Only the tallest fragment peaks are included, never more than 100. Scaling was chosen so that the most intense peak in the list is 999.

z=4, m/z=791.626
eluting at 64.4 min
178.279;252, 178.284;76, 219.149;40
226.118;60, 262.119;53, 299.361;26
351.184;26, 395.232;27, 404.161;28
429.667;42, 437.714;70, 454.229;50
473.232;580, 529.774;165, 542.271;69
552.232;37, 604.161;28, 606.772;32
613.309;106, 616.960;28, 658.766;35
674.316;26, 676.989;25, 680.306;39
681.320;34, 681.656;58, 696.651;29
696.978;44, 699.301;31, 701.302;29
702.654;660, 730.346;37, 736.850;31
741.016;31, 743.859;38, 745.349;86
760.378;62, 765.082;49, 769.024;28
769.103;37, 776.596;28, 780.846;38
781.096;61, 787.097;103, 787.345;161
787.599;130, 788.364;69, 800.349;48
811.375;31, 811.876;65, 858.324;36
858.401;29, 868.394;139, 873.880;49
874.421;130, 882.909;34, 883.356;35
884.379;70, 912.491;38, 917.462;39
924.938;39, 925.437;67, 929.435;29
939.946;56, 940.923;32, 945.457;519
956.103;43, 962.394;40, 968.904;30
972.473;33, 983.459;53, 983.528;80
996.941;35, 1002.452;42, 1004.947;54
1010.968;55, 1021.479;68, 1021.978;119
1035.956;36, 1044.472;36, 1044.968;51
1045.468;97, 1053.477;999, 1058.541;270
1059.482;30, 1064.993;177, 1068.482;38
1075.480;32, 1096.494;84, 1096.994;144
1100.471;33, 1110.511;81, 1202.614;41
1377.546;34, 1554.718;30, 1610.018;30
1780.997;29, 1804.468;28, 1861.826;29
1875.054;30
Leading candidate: HYQIAFNAIPQIDKFQDNGYTFEEM(ox)K 99%
Chemical formula: C144H207N35O44S; Matched intensity: 54%; Source protein: Aspartate-semialdehyde dehydrogenase (asd, Q04797); Taxon: Bacillus subtilis; Stretches of unproven order: H1-I4, D13-Y20, E23-K26
Assigned peaks: PQ internal 226.118 | FN internal 262.119 | b7^2+ 437.714 | PQID internal 454.229 | b8^2+ 473.232 | b9^2+ 529.774 | b4 542.271 | y4 552.232 | b5 613.309 | y5 699.301 | y17^3+ 702.654 | b6 760.378 | y6 800.349 | b7 874.421 | y14^2+ 884.379 | a8 917.462 | y15^2+ 940.923 | b8 945.457 | y16^2+ 1004.947 | y17-64^2+ 1021.479 | y17-64^2+ isotope 1021.978 | y17-18^2+ 1044.472 | y17-17^2+ 1044.968 | y17-17^2+ isotope 1045.468 | y17^2+ 1053.477 | b9 1058.541

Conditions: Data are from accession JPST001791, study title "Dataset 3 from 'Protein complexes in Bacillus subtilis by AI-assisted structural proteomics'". The sample is from Bacillus subtilis subsp. subtilis str. 168. Recorded for this sample: strain: 168; material: cells, soluble proteome; treatment: in-cell crosslinking with DSSO; extract: crosslinked peptides enriched by cation exchange and size exclusion chromatography. The digesting enzyme was trypsin. Mass spectrometer: Orbitrap Fusion Lumos.